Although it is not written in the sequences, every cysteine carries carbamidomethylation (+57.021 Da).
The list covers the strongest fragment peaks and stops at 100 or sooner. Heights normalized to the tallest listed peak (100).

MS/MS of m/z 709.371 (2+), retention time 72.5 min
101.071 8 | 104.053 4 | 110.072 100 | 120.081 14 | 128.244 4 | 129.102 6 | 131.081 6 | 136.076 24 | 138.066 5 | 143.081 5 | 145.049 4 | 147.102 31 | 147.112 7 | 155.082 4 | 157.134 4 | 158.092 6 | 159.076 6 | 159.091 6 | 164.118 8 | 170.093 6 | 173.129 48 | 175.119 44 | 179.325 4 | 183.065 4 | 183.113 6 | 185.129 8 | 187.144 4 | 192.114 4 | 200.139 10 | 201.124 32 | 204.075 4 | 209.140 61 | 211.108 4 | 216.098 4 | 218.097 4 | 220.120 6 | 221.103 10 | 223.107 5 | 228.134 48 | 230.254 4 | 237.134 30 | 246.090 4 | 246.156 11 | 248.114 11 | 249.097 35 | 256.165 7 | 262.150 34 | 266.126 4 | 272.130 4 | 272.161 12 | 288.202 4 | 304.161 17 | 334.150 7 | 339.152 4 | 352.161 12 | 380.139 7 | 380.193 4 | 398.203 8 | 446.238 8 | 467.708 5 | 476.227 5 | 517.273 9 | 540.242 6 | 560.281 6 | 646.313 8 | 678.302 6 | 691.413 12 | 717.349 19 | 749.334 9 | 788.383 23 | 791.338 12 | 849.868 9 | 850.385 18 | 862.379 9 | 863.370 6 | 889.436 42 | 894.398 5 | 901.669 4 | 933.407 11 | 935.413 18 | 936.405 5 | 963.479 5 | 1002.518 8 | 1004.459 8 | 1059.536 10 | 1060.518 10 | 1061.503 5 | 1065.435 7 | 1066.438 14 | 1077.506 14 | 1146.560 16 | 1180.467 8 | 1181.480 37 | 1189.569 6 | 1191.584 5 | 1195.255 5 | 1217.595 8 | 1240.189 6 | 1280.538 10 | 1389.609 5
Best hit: SLASGLTAAEAAEAR
Confidence in the match: 0.99
Modified residues: none; Elemental formula: C58H100N18O23; Calculated monoisotopic mass: 1416.7209 Da; Explained intensity: 26%; Protein: Uncharacterized protein (CHLRE_05g234640v5, A0A2K3DSM6); Neutral mass: 1416.727 Da
Ions assigned:
m/z 175.119: y1 +R
m/z 246.156: y2 +A
m/z 446.238: y4 +AE
m/z 517.273: y5 +A
m/z 646.313: y6 +E
m/z 717.349: y7 +A
m/z 788.383: y8 +A
m/z 889.436: y9 +T
m/z 1002.518: y10 +L
m/z 1059.536: y11 +G
m/z 1146.560: y12 +S
m/z 1217.595: y13 +A
m/z 201.124: b2 +SL
m/z 272.161: b3 +A
m/z 158.092: y1-NH3
m/z 183.113: b2-H2O
m/z 398.203: b5-H2O
m/z 173.129: a2
m/z 216.098: int. ASG
Probably mixed in: QHMSASYSSGLASHEAALAAAGGHYDSR [z=4] - y2 262.150, b2 266.126, y4 540.242, y7 791.338, y8 862.379, y10 1004.459

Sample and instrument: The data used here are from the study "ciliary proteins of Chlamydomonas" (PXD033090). The sample was prepared from Chlamydomonas reinhardtii. Conditions of this sample: strain: 21gr (CC-1690, mt+); genotype: wild type; material: cilia. The protease used was trypsin. Data were collected with HCD fragmentation on Q Exactive HF.